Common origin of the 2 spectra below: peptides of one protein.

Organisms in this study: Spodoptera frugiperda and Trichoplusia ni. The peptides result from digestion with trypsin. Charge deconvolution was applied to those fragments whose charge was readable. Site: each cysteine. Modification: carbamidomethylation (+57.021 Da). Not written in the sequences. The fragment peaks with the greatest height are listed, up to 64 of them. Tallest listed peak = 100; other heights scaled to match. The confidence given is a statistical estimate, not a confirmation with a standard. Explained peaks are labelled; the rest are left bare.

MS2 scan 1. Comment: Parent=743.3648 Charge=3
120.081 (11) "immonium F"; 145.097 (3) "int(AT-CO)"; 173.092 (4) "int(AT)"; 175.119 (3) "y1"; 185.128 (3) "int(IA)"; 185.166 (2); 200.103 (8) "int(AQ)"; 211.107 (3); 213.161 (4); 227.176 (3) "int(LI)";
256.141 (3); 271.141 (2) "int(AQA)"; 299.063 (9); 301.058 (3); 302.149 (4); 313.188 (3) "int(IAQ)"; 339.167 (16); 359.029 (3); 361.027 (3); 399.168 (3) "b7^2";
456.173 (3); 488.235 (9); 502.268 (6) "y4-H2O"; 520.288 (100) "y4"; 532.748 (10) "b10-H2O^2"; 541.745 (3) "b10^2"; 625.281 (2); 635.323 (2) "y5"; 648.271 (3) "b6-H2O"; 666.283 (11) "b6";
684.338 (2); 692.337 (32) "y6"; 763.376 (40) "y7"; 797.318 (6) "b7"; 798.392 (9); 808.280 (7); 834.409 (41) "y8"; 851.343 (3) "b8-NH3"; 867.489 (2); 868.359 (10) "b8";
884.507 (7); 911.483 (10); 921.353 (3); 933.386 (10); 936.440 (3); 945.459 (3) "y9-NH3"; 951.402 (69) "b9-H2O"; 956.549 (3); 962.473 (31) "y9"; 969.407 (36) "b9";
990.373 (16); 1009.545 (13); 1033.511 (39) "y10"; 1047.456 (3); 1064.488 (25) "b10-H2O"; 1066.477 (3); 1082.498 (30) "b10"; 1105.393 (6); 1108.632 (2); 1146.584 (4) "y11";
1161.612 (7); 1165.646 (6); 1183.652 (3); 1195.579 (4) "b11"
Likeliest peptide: EHGDLNMATLIAQAAGDPTFR
Reliability: 99%

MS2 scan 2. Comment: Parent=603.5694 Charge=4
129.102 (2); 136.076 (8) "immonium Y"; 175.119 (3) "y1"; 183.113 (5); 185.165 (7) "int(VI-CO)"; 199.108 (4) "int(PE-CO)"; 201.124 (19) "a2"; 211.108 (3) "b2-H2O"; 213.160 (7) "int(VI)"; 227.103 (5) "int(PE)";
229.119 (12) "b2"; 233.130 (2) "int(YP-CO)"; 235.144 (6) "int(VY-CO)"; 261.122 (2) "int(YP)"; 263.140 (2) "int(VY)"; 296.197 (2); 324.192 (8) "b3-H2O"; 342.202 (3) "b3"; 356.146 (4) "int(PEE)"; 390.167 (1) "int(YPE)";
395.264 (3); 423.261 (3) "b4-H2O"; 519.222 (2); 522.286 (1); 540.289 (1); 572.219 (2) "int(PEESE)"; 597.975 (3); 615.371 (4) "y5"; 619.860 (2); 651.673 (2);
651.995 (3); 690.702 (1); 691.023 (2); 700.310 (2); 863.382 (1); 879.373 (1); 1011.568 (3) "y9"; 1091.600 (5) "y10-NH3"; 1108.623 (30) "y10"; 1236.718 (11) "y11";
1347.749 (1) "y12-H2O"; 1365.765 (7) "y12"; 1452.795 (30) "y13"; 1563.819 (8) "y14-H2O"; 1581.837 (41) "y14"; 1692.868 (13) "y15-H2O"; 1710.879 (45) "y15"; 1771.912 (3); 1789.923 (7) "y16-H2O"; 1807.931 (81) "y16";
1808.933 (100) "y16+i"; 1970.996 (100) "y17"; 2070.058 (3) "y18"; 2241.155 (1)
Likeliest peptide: EVIVYPEESEKPPLGEGLNRR
Reliability: 99%

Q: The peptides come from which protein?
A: Nuclear pore complex protein Nup98-Nup96 (LOC113508908, A0A7E5X573, Trichoplusia ni).